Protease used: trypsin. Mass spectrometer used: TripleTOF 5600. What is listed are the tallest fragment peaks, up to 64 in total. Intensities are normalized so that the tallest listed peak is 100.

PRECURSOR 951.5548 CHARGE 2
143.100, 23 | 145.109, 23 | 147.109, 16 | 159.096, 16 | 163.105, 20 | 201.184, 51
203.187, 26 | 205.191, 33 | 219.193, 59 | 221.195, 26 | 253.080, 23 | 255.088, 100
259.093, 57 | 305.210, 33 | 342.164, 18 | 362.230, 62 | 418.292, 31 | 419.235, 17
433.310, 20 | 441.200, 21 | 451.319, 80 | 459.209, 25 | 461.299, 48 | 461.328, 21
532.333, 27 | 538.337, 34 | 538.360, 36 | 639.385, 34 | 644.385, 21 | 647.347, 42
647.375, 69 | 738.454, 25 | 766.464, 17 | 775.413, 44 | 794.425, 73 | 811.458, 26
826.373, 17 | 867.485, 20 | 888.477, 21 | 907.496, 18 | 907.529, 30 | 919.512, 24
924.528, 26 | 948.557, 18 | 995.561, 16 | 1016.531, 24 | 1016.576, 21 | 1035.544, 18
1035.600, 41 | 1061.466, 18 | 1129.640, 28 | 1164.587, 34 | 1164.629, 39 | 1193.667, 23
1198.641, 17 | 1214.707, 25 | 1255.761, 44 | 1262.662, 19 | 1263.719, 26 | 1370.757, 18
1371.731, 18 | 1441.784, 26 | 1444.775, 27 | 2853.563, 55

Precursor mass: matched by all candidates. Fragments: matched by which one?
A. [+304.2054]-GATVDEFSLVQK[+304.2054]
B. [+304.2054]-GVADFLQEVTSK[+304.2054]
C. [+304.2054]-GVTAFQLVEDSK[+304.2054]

Option B. The matched b and y ions number 2 for A, 14 for B and 5 for C.

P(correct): 99%
Annotation: 305.210 whole tag, 362.230 b1, 433.310 a2, 451.319 y1, 461.299 b2, 532.333 b3, 538.360 y2, 639.385 y3, 647.375 b4, 738.454 y4, 794.425 b5, 907.529 b6, 995.561 y6, 1164.629 b8, 1370.757 y9, 1441.784 y10